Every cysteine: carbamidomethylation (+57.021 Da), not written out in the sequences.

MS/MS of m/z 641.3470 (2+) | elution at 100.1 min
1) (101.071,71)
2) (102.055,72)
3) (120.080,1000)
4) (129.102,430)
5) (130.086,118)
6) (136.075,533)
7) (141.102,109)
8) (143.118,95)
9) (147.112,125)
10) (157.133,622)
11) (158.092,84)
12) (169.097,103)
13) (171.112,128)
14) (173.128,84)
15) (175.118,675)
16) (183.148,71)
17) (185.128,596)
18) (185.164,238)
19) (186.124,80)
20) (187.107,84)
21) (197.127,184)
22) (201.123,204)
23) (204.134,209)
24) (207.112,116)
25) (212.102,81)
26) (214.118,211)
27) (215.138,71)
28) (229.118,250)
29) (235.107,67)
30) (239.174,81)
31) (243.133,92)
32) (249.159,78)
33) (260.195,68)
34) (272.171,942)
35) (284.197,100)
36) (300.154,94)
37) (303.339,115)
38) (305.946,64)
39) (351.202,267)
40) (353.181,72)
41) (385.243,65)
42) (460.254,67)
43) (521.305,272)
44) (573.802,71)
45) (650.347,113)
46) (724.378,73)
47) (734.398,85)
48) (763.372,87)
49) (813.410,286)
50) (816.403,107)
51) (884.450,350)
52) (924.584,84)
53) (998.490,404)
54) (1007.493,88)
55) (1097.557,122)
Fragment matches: 147.112 = y1, 204.134 = y2, 351.202 = y3, 521.305 = y5, 650.347 = y6, 813.410 = y7, 884.450 = y8, 998.490 = y9, 1097.557 = y10, 185.128 = b2, 284.197 = b3, 129.102 = y1-18, 130.086 = y1-17, 186.124 = y2-18, 187.107 = y2-17, 157.133 = a2, 143.118 = internal-GL-28, 171.112 = internal-GL, 207.112 = internal-AY-28, 214.118 = internal-VN, 235.107 = internal-AY, 300.154 = internal-EGL, 102.055 = imm. E, 120.080 = imm. F, 136.075 = imm. Y
Assignment: ALVNAYEGLFGK
Confidence: secure
Not ruled out: none close
Calculated monoisotopic mass: 1280.6765 Da
Precursor mass error: +2.3 ppm
Intensity explained: 59%
Backbone bonds with an ion: 9 of 11
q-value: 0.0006
Order not shown by the fragments: A1-L2, G8-L9

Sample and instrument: Proteolysis was carried out with trypsin. Tandem mass spectra were obtained on Q Exactive HF.